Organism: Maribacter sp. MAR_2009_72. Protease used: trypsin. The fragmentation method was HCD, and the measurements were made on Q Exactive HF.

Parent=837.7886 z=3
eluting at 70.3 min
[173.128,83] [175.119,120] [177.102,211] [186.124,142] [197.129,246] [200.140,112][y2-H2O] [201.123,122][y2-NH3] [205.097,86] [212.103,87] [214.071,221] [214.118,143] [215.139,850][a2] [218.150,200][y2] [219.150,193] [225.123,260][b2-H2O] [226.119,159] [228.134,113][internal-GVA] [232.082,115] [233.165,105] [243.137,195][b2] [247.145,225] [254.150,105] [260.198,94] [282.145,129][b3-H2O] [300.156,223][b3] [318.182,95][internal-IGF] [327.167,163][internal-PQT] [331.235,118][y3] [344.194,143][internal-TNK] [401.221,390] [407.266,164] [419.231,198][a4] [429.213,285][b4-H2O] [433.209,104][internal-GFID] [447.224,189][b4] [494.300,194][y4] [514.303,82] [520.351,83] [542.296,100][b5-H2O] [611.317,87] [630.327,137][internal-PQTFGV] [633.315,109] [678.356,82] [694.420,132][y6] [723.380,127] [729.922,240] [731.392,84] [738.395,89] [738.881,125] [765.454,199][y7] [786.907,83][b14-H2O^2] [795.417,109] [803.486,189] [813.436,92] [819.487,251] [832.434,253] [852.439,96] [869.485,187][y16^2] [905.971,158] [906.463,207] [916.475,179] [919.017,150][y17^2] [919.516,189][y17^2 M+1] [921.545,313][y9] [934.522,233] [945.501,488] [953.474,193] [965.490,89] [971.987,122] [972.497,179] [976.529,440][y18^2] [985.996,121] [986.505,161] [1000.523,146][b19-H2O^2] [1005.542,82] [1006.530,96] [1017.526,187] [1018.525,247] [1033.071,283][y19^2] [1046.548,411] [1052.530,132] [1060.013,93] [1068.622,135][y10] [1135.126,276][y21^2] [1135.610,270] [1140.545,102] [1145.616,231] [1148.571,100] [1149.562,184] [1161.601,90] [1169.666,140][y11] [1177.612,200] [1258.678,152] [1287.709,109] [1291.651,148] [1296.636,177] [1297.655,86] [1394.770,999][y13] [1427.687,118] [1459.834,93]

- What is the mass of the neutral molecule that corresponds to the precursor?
  Multiplying (m/z − 1.00728) by 3 gives a neutral mass of 2510.344 Da.

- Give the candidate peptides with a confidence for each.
  EIGFIDVTNKPQTFGVASIYIAK (99%)